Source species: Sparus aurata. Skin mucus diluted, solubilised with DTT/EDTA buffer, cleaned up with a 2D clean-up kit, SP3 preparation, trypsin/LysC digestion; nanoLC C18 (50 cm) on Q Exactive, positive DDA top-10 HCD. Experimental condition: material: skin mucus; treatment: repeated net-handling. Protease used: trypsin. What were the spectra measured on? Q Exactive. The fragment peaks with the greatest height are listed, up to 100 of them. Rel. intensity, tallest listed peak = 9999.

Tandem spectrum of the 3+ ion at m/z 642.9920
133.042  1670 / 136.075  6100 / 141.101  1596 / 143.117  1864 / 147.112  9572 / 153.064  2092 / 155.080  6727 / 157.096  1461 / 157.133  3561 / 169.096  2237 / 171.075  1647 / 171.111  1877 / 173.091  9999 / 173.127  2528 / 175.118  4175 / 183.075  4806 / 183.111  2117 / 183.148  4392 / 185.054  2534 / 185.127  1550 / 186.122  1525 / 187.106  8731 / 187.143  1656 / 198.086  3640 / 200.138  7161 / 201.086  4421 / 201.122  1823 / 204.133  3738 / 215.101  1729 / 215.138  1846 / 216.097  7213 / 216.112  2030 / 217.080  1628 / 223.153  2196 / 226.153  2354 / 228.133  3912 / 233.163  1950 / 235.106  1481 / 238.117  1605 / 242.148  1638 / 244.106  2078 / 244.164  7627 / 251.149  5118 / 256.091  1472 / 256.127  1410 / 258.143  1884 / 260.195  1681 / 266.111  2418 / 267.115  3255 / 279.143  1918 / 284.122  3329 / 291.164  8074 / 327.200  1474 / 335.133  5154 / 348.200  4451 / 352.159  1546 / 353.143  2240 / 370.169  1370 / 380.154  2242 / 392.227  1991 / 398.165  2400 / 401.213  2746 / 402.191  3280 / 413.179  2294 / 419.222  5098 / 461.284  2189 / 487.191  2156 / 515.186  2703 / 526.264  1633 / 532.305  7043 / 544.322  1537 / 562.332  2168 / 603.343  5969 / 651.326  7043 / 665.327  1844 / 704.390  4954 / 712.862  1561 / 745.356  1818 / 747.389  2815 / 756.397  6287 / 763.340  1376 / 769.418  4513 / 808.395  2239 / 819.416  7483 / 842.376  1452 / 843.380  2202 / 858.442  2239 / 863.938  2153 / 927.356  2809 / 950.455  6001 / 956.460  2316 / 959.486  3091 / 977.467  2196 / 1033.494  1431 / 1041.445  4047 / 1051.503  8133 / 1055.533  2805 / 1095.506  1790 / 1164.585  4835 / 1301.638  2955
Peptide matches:
1. EATNPIHLTMDTALQSGK (very strong, 99%)
PTMs: none
Elemental formula: C81H135N23O29S
Calculated monoisotopic mass: 1925.9517 Da
Error: +1.3 ppm
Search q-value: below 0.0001
Taxon: Sparus aurata
Residues whose order the peaks leave open: E1-A2, T3-N4, P5-I6
Annotated peaks: {"147.112": "y1", "204.133": "y2", "291.164": "y3", "419.222": "y4", "532.305": "y5", "603.343": "y6", "704.390": "y7", "819.416": "y8", "950.455": "y9", "1051.503": "y10", "1164.585": "y11", "1301.638": "y12", "651.326": "y12++", "756.397": "y14++", "863.938": "y16++", "201.086": "b2", "186.122": "y2-H2O", "187.106": "y2-NH3", "401.213": "y4-H2O", "402.191": "y4-NH3", "258.143": "y5-NH3++", "1033.494": "y10-H2O", "747.389": "y14-H2O++", "183.075": "b2-H2O", "284.122": "b3-H2O", "398.165": "b4-H2O", "745.356": "b7-H2O", "858.442": "b8-H2O", "959.486": "b9-H2O", "173.091": "a2", "157.133": "int. AL-CO", "185.127": "int. AL", "187.143": "int. LT-CO", "198.086": "int. TN-H2O", "215.138": "int. LT", "216.097": "int. TN", "217.080": "int. DT", "223.153": "int. IH-CO", "242.148": "int. LQ", "251.149": "int. IH", "348.200": "int. PIH", "461.284": "int. PIHL", "562.332": "int. PIHLT"}